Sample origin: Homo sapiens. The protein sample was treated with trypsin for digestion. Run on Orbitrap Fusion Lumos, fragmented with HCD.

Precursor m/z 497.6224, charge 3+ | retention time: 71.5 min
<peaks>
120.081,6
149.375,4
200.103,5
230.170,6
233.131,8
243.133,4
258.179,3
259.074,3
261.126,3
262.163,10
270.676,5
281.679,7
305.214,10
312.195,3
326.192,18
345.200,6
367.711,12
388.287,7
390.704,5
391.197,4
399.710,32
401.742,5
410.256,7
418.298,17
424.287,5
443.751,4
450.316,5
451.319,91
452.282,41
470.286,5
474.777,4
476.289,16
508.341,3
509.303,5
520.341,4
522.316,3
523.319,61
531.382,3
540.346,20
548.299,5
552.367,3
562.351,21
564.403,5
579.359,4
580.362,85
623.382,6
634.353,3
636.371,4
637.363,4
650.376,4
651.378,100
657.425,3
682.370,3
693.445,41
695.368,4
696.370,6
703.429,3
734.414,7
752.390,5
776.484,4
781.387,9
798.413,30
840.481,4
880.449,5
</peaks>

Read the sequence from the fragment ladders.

Converting the precursor at m/z 497.6224 (3+) to neutral mass gives 1489.845 Da.

y-ion ladder, read starting at the C-terminus, from H2O plus a proton (19.018):
y1 451.319: +432.301 = K(+304.21)
y2 580.362: +129.043 = E
y3 693.445: +113.083 = L/I
y4 840.481: +147.036 = M(+15.99)
Whole peptide (MH+) minus the last y ion: 650.37 = a gap, not read here

From a start of one proton (1.007), the b ions read from the N-terminal end:
b1 452.282: +451.275 = F with the terminal +304.21
b2 523.319: +71.037 = A
b3 651.378: +128.059 = Q
b4 798.413: +147.035 = M(+15.99)
End of the b ladder to MH+ - H2O: 674.43 = a gap, not read here

This spectrum was matched to [TMTpro]-FAQM[Oxidation]LEK[TMTpro], which has a computed mass of 1489.846 Da. Note that the steps do not separate L from I.

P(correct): 99%
Fragment ions: y1 at 451.32, y2 at 580.36, y3 at 693.45, y4 at 840.48, b1 at 452.28, b2 at 523.32, b3 at 651.38, b4 at 798.41, y2-H2O at 562.35, y2-H2O 2+ at 281.68, y4-CH4SO at 776.48, b3-NH3 at 634.35, b4-CH4SO at 734.41, b4-NH3 at 781.39, a1 at 424.29, a3 at 623.38, precursor-CH4SO 3+ at 476.29, AQ internal at 200.10, M[Oxidation]L-CO internal at 233.13, LE internal at 243.13, M[Oxidation]L internal at 261.13, Imm-F at 120.08, intact tag at 305.21